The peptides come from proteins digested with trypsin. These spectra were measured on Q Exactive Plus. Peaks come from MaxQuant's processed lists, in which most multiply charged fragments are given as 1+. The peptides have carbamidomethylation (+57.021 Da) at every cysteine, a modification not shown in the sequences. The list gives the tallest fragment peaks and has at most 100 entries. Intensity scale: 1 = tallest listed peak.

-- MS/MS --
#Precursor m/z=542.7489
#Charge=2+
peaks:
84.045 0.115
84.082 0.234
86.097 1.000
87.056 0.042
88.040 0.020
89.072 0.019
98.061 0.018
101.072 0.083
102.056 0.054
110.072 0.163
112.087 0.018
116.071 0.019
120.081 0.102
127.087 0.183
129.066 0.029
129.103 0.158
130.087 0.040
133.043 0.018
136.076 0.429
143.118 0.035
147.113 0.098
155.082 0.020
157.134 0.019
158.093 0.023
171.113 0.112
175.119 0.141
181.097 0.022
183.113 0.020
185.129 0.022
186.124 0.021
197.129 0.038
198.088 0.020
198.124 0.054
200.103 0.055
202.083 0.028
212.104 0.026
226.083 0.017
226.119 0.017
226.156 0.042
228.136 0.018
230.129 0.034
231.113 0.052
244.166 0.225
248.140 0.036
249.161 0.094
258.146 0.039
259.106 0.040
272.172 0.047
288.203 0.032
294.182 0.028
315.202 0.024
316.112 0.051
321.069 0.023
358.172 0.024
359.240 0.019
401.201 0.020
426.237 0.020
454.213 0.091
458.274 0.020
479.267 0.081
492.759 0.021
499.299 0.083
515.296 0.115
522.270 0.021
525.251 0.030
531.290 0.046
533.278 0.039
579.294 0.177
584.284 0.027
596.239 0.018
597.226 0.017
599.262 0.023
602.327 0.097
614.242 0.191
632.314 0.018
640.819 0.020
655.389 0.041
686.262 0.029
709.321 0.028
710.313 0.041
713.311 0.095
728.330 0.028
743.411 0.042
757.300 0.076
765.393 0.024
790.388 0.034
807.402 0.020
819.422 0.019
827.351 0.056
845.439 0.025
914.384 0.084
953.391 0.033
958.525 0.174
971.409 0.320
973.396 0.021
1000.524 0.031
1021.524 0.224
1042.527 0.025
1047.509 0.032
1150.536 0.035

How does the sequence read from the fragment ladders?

Precursor record: m/z 542.7489 | charge 2+ | neutral mass 1083.483 Da.

From the C-terminus, the y series, with water plus one proton (19.018) as its origin:
y1 147.113: +128.095 = K
y2 294.182: +147.069 = F
y3 454.213: +160.031 = C(+57.02)
y4 614.242: +160.029 = C(+57.02)
y5 713.311: +99.069 = V
y6 827.351: +114.040 = N
y7 914.384: +87.033 = S
y8 971.409: +57.025 = G
Between the last y ion and the whole peptide (MH+): 113.08 = L/I

b-ion series, N-terminus onward, starting at 1.007 (a proton):
b2 171.113: +170.106 = a gap that fits A + V, or G + L/I (order open)
b3 258.146: +87.033 = S

The matched peptide is IGSNVCCFK, calculated mass 1083.484 Da. The masses do not tell L from I, so that choice is not read from the ladders.

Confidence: 99%
What each peak is:
147.113 y1
294.182 y2
454.213 y3
614.242 y4
713.311 y5
827.351 y6
914.384 y7
971.409 y8
171.113 b2
258.146 b3
129.103 y1-H2O
130.087 y1-NH3
953.391 y8-H2O
143.118 a2
259.106 internal GSN
358.172 internal GSNV
84.082 imm K-NH3
86.097 imm L/I
87.056 imm N
120.081 imm F
133.043 imm C(cam)